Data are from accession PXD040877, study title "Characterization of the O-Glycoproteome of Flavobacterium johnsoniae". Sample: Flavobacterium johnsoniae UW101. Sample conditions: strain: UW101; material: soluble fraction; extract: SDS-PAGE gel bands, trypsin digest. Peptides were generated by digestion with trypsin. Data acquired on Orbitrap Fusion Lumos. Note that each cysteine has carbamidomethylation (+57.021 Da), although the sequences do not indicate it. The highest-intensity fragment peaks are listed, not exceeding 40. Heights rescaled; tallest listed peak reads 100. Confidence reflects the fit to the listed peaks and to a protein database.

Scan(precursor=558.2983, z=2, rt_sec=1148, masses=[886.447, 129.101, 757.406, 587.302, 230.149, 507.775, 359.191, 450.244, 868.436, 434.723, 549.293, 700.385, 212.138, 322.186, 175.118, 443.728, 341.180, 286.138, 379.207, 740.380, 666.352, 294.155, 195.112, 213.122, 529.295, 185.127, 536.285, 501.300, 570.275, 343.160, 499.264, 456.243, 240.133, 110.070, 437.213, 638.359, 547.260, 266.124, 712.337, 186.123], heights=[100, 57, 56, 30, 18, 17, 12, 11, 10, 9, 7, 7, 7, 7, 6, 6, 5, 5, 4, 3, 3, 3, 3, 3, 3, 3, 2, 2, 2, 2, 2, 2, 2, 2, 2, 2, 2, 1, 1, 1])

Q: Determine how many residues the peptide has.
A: 9 residues long.

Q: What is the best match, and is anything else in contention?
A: TKEGLHQFR
How sure: 99%
Competing matches: none found

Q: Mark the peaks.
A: {"110.070": "imm. H", "175.118": "y1", "212.138": "b2-18", "213.122": "b2-17", "230.149": "b2", "266.124": "internal-HQ", "294.155": "y4(2+)", "322.186": "y2", "341.180": "b3-18", "359.191": "b3", "379.207": "y6(2+)", "434.723": "y7-18(2+)", "437.213": "internal-EGLH", "443.728": "y7(2+)", "450.244": "y3", "499.264": "y8-17(2+)", "501.300": "a5", "507.775": "y8(2+)", "529.295": "b5", "549.293": "precursor-18(2+)", "570.275": "y4-17", "587.302": "y4", "638.359": "a6", "666.352": "b6", "700.385": "y5", "740.380": "y6-17", "757.406": "y6", "868.436": "y7-18", "886.447": "y7"}

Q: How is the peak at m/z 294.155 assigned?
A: Identity of m/z 294.155: y4(2+) - the last 4 residues (HQFR), charge 2+.

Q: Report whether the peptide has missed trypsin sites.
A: Yes; the enzyme missed 1, after K2.

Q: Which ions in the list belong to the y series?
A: y1, y2, y3, y4, y5, y6, y7 and y8.

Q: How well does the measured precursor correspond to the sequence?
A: Calculated m/z 558.3014 implies an error of -5.6 ppm.